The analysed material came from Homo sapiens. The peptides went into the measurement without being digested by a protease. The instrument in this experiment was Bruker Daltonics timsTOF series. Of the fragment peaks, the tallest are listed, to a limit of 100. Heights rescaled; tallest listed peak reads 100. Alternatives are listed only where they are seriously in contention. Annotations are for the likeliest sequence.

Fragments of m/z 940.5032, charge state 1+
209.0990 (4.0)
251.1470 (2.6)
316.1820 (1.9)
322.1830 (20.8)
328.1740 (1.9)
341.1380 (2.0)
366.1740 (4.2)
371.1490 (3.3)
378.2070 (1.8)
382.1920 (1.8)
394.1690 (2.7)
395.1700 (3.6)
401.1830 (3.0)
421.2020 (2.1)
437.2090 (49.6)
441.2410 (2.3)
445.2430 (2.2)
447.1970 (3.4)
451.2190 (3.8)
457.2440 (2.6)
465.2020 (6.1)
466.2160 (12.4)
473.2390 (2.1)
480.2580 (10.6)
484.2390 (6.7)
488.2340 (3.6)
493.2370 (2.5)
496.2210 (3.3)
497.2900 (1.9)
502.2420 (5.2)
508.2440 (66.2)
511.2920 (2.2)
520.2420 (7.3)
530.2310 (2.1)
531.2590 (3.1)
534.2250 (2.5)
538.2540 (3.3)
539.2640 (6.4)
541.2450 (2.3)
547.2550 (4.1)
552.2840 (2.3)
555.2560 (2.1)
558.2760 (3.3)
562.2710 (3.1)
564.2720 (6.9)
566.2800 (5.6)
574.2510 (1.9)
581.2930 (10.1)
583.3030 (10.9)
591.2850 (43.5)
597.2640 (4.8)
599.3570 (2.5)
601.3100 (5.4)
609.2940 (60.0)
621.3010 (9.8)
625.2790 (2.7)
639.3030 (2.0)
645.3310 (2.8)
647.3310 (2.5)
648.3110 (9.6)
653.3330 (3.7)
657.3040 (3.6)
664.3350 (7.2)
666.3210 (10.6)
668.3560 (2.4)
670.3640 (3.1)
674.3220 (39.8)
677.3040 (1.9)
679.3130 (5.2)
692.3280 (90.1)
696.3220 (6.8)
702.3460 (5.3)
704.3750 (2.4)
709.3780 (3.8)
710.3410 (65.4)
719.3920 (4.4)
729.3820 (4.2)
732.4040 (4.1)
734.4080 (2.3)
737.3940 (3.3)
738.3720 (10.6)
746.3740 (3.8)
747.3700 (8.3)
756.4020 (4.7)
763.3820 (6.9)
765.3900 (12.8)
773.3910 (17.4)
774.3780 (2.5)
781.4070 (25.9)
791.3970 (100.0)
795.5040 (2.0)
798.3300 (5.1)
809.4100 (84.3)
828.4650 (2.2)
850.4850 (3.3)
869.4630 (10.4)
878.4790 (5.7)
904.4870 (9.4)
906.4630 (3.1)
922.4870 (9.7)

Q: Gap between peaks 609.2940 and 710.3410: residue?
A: Subtraction gives 101.0470, which matches the residue mass of threonine (T) (101.0477).

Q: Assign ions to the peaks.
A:
- b2, 209.0990
- HL internal, 251.1470
- b3, 322.1830
- HLD internal, 366.1740
- b4, 437.2090
- a5, 480.2580
- b5, 508.2440
- a6, 581.2930
- b6-H2O, 591.2850
- y6-H2O, 601.3100
- b6, 609.2940
- b7-H2O, 692.3280
- b7, 710.3410
- y7, 732.4040
- a8, 781.4070
- b8-H2O, 791.3970
- b8, 809.4100
- y8, 869.4630
- prec-H2O, 922.4870

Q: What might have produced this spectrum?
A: AHLDATTVL
Assignment confidence: confident, 99%